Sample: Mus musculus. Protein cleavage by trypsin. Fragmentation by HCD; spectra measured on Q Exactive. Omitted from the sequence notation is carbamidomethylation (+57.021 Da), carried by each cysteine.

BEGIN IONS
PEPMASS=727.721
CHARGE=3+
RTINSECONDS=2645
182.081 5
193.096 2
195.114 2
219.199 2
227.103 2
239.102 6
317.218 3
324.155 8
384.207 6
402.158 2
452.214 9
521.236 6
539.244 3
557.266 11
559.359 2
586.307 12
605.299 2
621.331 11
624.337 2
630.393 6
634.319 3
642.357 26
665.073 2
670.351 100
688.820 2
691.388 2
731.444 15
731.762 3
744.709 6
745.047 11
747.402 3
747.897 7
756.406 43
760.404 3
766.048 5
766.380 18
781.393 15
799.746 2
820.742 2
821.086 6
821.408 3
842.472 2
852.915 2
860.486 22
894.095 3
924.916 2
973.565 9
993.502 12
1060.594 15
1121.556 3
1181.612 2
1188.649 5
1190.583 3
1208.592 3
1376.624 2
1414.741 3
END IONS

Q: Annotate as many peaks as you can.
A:
internal PP 195.114
internal PE 227.103
y3 317.218
internal PPE 324.155
b7(2+) 384.207
internal PPEQ 452.214
internal PPEQS 539.244
b5 557.266
y4 559.359
y5 630.393
a6 642.357
b6 670.351
y6 731.444
y13-H2O(2+) 747.402
y13-NH3(2+) 747.897
y13(2+) 756.406
y7-H2O 842.472
y7 860.486
y8 973.565
b9 993.502
y9 1060.594
b10 1121.556
y10 1188.649
b11-H2O 1190.583
b11 1208.592
y12 1414.741

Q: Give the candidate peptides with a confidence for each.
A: DREVGIPPEQSLETAK(gg)AVK (very high, 98%)

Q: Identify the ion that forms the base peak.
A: Peak m/z 670.351 -> b6: the first 6 residues (DREVGI), charge 1+.